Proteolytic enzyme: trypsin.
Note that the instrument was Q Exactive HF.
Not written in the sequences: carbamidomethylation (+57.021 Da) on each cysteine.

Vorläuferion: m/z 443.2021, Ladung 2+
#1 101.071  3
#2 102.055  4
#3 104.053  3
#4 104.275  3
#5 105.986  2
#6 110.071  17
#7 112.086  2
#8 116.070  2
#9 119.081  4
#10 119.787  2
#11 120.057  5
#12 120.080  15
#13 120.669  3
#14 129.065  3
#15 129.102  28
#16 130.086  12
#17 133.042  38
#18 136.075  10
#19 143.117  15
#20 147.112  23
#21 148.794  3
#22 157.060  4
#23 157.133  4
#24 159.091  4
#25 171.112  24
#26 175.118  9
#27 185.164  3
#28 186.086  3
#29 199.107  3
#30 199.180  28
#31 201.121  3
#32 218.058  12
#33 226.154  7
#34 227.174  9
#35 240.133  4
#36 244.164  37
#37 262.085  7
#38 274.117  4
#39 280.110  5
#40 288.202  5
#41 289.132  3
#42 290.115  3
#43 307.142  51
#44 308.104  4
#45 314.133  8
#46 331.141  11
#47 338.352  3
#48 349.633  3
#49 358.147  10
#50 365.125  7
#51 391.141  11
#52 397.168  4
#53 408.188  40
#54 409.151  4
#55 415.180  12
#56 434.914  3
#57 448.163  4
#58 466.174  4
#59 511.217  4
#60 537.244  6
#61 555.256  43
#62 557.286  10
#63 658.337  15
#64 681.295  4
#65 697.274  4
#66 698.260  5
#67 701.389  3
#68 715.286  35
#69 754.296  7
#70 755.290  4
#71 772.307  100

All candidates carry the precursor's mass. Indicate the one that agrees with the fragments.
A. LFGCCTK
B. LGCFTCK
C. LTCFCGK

Select B (LGCFTCK).

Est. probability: 99%
Explained peaks: {"147.112": "y1", "307.142": "y2", "408.188": "y3", "555.256": "y4", "715.286": "y5", "358.147": "y5^2", "772.307": "y6", "171.112": "b2", "331.141": "b3", "129.102": "y1-18", "130.086": "y1-17", "289.132": "y2-18", "290.115": "y2-17", "537.244": "y4-18", "697.274": "y5-18", "698.260": "y5-17", "349.633": "y5-17^2", "754.296": "y6-18", "143.117": "a2", "218.058": "int GC", "262.085": "int TC", "280.110": "int CF-28", "308.104": "int CF", "365.125": "int GCF", "391.141": "int CFT-18", "409.151": "int CFT", "466.174": "int GCFT", "120.080": "imm F", "133.042": "imm C(cam)"}